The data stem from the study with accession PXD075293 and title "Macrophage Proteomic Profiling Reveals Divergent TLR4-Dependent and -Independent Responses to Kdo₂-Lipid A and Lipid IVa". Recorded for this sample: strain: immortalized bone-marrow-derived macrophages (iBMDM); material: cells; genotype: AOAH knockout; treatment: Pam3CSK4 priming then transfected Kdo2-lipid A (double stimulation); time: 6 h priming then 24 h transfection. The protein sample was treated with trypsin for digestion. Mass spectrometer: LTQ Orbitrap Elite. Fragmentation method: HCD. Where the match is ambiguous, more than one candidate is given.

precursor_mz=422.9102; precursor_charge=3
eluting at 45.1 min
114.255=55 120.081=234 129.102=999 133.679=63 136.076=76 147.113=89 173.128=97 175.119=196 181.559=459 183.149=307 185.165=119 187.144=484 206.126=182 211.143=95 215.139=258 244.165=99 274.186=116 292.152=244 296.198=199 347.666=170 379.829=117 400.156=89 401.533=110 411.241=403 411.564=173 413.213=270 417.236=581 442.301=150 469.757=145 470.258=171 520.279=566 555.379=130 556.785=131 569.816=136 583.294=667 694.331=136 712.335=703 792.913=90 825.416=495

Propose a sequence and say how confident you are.
KVTLLEGDHVR
Assignment confidence: very high

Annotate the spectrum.
175.12 y1
187.14 int(TL-CO)
206.13 y3^2+
211.14 b2-NH3
215.14 int(TL)
274.19 y2
292.15 y5^2+
347.67 y6-H2O^2+
411.24 y3
413.21 y7^2+
417.24 precursor-NH3^3+
442.30 b4
469.76 y8^2+
470.26 y8^2+ 13C
520.28 y9^2+
555.38 b5
569.82 y10^2+
583.29 y5
694.33 y6-H2O
712.34 y6
825.42 y7

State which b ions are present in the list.
b4 and b5.

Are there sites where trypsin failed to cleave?
The missed-cleavage count is 1, with no cut after K1.

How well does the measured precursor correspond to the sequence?
The computed m/z is 422.9103; the error is therefore -0.3 ppm.